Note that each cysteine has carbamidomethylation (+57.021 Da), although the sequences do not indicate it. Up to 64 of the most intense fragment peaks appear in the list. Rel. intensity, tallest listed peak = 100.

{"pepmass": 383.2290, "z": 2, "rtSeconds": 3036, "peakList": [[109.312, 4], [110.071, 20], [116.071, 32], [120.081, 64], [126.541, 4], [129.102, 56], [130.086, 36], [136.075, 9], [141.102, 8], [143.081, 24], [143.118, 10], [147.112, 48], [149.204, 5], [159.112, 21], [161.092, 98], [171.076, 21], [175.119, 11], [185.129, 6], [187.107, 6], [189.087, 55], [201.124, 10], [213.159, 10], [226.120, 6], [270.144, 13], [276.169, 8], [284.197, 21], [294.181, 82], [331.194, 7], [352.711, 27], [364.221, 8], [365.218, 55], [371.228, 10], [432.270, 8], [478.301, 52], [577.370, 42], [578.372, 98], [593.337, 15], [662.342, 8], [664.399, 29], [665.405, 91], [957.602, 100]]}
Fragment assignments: 147.112 (y1 +K) | 294.181 (y2 +F) | 365.218 (y3 +A) | 478.301 (y4 +L) | 577.370 (y5 +V) | 664.399 (y6 +S) | 189.087 (b2 +TS) | 129.102 (y1-H2O) | 130.086 (y1-NH3) | 276.169 (y2-H2O) | 171.076 (b2-H2O) | 270.144 (b3-H2O) | 161.092 (a2) | 159.112 (internal SV-CO) | 185.129 (internal LA) | 187.107 (internal SV) | 213.159 (internal VL) | 284.197 (internal VLA) | 371.228 (internal SVLA) | 120.081 (imm(F))
ID: TSVLAFK
Reliability: 99%
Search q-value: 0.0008
Protein match: Dynein-1, subspecies f (Dhc98D, Q9VAV5)
Species: Drosophila melanogaster
Measured neutral mass: 764.443 Da

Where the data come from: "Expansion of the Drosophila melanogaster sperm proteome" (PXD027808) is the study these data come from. The sample is from Drosophila melanogaster. Conditions of this sample: strain: w1118; material: sperm from seminal vesicles; time: 7 days old; medium: cornmeal medium. Protease for the digest: trypsin. Analysis was carried out on Q Exactive.